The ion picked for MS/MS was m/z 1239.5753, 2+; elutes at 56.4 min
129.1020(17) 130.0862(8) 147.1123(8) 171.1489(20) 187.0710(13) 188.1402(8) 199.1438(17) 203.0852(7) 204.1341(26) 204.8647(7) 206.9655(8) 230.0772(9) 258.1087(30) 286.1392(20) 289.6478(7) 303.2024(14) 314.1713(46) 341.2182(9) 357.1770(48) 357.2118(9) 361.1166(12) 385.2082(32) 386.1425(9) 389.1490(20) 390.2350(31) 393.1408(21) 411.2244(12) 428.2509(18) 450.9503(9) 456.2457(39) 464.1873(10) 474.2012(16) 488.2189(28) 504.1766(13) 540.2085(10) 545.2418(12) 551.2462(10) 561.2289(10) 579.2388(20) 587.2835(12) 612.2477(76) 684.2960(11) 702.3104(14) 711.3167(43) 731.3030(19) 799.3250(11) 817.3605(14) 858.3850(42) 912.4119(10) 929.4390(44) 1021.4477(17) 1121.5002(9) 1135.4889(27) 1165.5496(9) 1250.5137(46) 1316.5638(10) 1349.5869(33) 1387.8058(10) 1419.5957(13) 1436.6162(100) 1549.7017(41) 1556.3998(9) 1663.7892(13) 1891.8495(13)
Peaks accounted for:
129.10: y1-H2O
130.09: y1-NH3
147.11: y1
171.15: a2
187.07: DA internal
199.14: b2
203.09: AM internal
204.13: y2
230.08: DN internal
258.11: DAA internal
286.14: VDA internal
303.20: y3
314.17: b3
341.22: NLI internal
357.18: VDAA internal
357.21: a4
361.12: MDN internal
385.21: b4
389.15: DAAM internal
390.24: y4
393.14: DNY internal
428.25: a5
456.25: b5
474.20: MDNL internal
540.21: DNYF internal
587.28: b6
612.25: y5
684.30: b7-H2O
702.31: b7
711.32: y6
799.33: b8-NH3
858.39: y7
912.41: b9-NH3
929.44: b9
1021.45: y8
1135.49: y9
1250.51: y10
1349.59: y11
1419.60: y12-NH3
1436.62: y12
1549.70: y13
1891.85: y16
Possible peptides: {"VVDAAMDNLISVDNYFVC[+119.0041]SVGK": "strong"}
Modified residues: cysteinylation on C18
Molecular formula: C106H168N26O36S3
Mass error: +3.4 ppm
Matched intensity: 80%
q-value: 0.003
Observed mass: 2477.136 Da

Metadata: Organism: Prevotella intermedia ATCC 25611 = DSM 20706. Experimental condition: strain: ATCC 25611. Protease: trypsin. The spectra were recorded on Orbitrap Fusion Lumos.